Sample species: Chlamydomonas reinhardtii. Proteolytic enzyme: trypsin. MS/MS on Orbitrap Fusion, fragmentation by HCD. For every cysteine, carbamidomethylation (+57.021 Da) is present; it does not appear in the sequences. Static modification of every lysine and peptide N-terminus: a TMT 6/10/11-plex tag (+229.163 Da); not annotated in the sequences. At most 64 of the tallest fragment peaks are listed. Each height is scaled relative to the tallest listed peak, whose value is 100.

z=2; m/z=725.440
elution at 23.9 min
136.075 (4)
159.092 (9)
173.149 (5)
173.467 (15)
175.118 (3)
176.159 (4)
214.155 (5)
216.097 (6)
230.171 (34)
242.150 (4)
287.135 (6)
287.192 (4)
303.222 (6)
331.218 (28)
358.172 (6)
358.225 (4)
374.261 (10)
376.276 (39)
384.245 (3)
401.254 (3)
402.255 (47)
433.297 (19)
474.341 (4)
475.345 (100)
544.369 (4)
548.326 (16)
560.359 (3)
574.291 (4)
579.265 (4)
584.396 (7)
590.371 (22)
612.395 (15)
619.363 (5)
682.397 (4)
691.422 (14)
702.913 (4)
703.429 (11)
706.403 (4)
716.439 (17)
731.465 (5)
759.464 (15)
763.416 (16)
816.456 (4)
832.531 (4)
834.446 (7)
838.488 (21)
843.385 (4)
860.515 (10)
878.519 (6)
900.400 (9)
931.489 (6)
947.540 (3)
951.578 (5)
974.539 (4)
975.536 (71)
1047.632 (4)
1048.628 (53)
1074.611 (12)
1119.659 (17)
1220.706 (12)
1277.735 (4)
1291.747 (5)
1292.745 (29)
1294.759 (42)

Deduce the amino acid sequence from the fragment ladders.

The precursor at m/z 725.440, charge 2+, has a neutral mass of 1448.865 Da.

y ions: C-terminus first, starting mass water plus a proton (19.018):
y1 376.276: +357.258 = K(+229.16)
y2 475.345: +99.069 = V
y3 590.371: +115.026 = maybe D
y4 691.422: +101.051 = T
y5 838.488: +147.066 = F
y6 951.578: +113.090 = L/I
y7 1048.628: +97.050 = P
y8 1119.659: +71.031 = A
The whole peptide (MH+) lies 330.21 above the last y ion, matching T with the terminal +229.16

b ions in order from the N-terminus, measured from a proton (1.007):
b1 331.218: +330.211 = T with the terminal +229.16
b2 402.255: +71.037 = A
b4 612.395: +210.140 = a mass that would fit L/I + P
b5 759.464: +147.069 = F
b6 860.515: +101.051 = T
b7 975.536: +115.021 = maybe D
b8 1074.611: +99.075 = V
From the end of the b ladder to the whole peptide (MH+, less water): 357.25 = K(+229.16)

These singly charged ions give only part of the sequence: TAPLFT[115.021 Da]VK. Leu and Ile weigh the same, so both are written L.

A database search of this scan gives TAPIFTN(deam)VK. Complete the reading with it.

115.021: N(deam), 115.027 by calculation
Calculated mass 1448.864 Da; observed 1448.865 Da.

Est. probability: 99%
Marked peaks:
- 376.276: y1
- 475.345: y2
- 590.371: y3
- 691.422: y4
- 838.488: y5
- 951.578: y6
- 1048.628: y7
- 1119.659: y8
- 331.218: b1
- 402.255: b2
- 612.395: b4
- 759.464: b5
- 860.515: b6
- 975.536: b7
- 1074.611: b8
- 384.245: b2-H2O
- 303.222: a1
- 374.261: a2
- 584.396: a4
- 731.465: a5
- 947.540: a7
- 716.439: precursor-H2O²⁺
- 574.291: PIFTN(deam) internal
- 230.171: whole tag